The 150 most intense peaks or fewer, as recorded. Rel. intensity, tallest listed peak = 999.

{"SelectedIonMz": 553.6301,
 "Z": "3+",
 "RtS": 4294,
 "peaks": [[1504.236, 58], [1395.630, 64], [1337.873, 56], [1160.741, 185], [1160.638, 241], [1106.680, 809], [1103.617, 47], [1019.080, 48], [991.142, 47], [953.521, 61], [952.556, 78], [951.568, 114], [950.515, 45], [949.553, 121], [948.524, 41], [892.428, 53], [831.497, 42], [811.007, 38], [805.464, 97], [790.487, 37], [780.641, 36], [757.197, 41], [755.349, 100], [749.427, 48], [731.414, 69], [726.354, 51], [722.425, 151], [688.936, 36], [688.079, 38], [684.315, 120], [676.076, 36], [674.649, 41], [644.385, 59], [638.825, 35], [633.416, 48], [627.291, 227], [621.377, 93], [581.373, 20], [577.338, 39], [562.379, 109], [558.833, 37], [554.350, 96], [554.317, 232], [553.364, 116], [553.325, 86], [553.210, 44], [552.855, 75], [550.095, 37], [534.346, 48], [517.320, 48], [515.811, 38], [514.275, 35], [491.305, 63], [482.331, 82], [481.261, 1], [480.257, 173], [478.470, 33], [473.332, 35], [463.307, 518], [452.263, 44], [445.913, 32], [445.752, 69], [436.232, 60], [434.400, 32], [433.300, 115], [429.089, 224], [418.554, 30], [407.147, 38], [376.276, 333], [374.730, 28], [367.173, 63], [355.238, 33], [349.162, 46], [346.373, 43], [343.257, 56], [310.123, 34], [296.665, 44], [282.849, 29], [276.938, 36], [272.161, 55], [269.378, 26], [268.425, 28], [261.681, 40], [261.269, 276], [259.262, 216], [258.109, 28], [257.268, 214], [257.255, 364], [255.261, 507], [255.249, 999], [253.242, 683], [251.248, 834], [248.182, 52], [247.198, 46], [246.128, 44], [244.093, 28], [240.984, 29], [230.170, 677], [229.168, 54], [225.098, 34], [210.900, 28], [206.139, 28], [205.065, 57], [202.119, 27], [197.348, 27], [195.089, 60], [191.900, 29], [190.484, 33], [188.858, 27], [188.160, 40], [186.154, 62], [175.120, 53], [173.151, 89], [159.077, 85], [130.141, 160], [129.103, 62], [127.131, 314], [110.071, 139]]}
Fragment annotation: y1 +K(+229.16) = 376.276, y2 +S = 463.307, y3 +V = 562.379, y4 +A = 633.416, y5 2+ +D = 374.730, y6 +G = 805.464, b2 +HG = 195.089, b4 +AT = 367.173, b5 +I = 480.257, b6 +M(+15.99) = 627.291, b7 +G = 684.315, b8 +A = 755.349, y5-NH3 = 731.414, b4-H2O = 349.162, a5 = 452.263, imm H = 110.071, tag ion = 230.170, reporter ion = 127.131, reporter ion = 130.141, b5 iso1 = 481.261
Leading candidate: HGATIM(+15.99)GAVGDAVSK(+229.16)
Confidence: 99%
PTMs: oxidation on M6 and a TMT 6/10/11-plex tag on K15
Calculated monoisotopic mass: 1657.8660 Da
Mass error: +1.5 ppm
Explained intensity: 25%
Bonds covered: 12 of 14
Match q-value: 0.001
Residues whose order the peaks leave open: H1-G2, A3-T4

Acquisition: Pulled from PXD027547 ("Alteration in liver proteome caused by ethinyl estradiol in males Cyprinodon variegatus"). Sample source (organism): Cyprinodon variegatus. Sample details: run type: fraction series; material: liver; sex: male; TMT mix: 5 ethinyl estradiol 100 ng/L pools and 5 solvent control (DMSO) pools; time: 7 days exposure. For digestion, trypsin was used. What were the spectra measured on? LTQ Orbitrap Elite.